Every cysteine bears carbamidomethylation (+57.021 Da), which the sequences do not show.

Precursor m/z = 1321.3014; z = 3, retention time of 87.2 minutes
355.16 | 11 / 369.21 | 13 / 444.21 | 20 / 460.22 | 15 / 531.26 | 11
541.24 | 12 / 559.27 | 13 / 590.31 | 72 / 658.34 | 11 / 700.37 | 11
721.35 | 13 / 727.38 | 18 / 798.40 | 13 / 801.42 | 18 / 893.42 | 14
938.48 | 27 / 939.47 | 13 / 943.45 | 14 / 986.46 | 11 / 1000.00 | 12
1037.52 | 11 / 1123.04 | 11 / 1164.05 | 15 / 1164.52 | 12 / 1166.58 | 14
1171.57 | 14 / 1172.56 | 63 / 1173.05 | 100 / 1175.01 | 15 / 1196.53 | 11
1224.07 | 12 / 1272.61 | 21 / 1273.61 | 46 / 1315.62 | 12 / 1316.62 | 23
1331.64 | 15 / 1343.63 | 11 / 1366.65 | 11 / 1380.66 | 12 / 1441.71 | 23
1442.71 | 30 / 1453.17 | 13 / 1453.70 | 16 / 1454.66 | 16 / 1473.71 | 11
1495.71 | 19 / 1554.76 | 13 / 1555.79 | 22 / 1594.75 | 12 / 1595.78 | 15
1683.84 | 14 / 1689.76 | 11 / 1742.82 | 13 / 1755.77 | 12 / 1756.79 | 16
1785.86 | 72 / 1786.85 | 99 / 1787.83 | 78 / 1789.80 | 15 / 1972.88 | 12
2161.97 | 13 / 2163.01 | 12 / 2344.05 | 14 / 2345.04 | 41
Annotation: y6 700.37 | y7 801.42 | y8 938.48 | y10 1166.58 | y12 1380.66 | y13 1495.71 | y14 1594.75 | b4 460.22 | b12 1331.64 | y30-H2O++ 1742.82 | b25-NH3++ 1454.66 | precursor-NH3+++ 1315.62
ID: VTCVVVDISKDDPEVQFSW(ox)FVDDVEVHTAQTQPR
Confidence: 30%
Could also be: VTCVVVDISKDDP(ox)EVQFSWFVDDVEVHTAQTQPR, 5%; something else, 65%
Neutral mass: 3960.882 Da

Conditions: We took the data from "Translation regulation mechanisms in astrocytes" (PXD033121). Material from Mus musculus was analysed. Protease used: trypsin. Spectra were recorded on Q Exactive HF using HCD fragmentation.